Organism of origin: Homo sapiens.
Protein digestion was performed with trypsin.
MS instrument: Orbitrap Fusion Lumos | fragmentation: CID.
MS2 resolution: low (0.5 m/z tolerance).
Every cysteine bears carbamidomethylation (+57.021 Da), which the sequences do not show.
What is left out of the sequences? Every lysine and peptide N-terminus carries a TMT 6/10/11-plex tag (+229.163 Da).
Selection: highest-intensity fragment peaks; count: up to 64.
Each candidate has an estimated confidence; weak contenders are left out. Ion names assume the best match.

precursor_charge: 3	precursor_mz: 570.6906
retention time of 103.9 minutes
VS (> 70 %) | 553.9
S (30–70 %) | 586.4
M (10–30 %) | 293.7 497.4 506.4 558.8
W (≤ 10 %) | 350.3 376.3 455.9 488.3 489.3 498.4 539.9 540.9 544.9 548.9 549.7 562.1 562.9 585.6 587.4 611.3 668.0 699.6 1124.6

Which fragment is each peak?
376.3 = y1; 586.4 = y3; 293.7 = y3++; 699.6 = y4; 506.4 = b7++; 1124.6 = b8; 562.9 = b8++; 668.0 = b10++; 497.4 = b7-H2O++; 553.9 = b8-H2O++; 587.4 = y3 isotope

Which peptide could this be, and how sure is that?
HLLETSTLPIK (0.99)

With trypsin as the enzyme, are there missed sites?
Count: 0.

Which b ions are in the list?
b7, b8 and b10.

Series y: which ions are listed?
y1, y3 and y4.

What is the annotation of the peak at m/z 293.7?
Peak m/z 293.7 -> y3++: the last 3 residues (PIK), charge 2+.